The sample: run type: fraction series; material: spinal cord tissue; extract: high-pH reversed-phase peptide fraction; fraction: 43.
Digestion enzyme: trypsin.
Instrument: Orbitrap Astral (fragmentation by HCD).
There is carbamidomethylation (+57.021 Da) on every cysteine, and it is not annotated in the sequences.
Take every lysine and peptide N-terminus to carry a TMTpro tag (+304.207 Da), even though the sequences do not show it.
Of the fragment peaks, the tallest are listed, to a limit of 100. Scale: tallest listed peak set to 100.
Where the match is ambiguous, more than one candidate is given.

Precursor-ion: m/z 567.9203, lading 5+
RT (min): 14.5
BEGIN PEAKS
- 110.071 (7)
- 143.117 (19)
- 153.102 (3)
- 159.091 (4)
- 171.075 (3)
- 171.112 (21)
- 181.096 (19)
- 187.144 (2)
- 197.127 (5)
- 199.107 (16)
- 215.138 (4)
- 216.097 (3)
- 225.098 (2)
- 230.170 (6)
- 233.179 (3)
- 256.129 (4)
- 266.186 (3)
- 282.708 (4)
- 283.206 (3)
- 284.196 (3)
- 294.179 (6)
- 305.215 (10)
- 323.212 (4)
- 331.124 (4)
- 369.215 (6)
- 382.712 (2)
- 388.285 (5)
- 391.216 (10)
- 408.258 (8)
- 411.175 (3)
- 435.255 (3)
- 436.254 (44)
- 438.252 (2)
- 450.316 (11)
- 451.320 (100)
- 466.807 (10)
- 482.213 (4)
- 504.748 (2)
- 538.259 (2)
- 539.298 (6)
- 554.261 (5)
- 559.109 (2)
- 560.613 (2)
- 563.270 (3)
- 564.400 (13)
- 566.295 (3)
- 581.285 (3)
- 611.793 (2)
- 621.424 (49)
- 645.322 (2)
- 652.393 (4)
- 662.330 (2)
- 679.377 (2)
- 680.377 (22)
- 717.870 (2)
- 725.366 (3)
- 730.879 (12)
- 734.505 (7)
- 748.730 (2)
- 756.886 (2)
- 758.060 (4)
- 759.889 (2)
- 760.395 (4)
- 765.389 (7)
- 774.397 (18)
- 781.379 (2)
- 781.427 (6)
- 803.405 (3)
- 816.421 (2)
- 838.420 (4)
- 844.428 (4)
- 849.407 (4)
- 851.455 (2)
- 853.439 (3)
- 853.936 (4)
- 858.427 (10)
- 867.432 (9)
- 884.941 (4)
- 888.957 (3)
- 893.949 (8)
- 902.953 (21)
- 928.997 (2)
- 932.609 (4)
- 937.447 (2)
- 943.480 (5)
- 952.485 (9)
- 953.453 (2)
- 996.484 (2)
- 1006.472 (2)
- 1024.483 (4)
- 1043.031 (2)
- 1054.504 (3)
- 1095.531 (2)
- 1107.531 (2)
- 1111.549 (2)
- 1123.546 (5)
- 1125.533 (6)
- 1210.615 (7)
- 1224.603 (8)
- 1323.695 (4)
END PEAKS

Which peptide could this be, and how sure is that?
MMITSQDVLHSWAVPTLGLK
Estimated probability: 99%

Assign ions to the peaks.
  451.320 y1
  621.424 y3
  436.254 b1
  680.377 b3
  902.953 b13(2+)
  171.112 internal-AV
  143.117 internal-AV-CO
  181.096 internal-PT-H2O
  774.397 b11(2+)
  199.107 internal-PT
  564.400 y2
  730.879 b10(2+)
  305.215 tag ion
  466.807 y6(2+)
  858.427 b12-H2O(2+)
  952.485 b14(2+)
  867.432 b12(2+)
  893.949 b13-H2O(2+)
  408.258 a1
  1210.615 b8
  110.071 imm H
  734.505 y4
  765.389 b11-H2O(2+)
  369.215 internal-AVPT
  781.427 b4
  539.298 a2
  943.480 b14-H2O(2+)
  197.127 internal-VP
  1323.695 b9
  482.213 internal-HSWA
  215.138 internal-IT
  331.124 internal-SQD
  932.609 y6
  159.091 imm W
  282.708 y2(2+)
  411.175 internal-HSW
  216.097 internal-SQ
  284.196 internal-LGL
  187.144 internal-IT-CO
  1043.031 b16-NH3(2+)
  1111.549 b7
  225.098 internal-HS

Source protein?
Cytochrome c oxidase subunit 2 (MT-CO2, P00403), residues 152 to 171.

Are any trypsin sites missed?
Count: 0.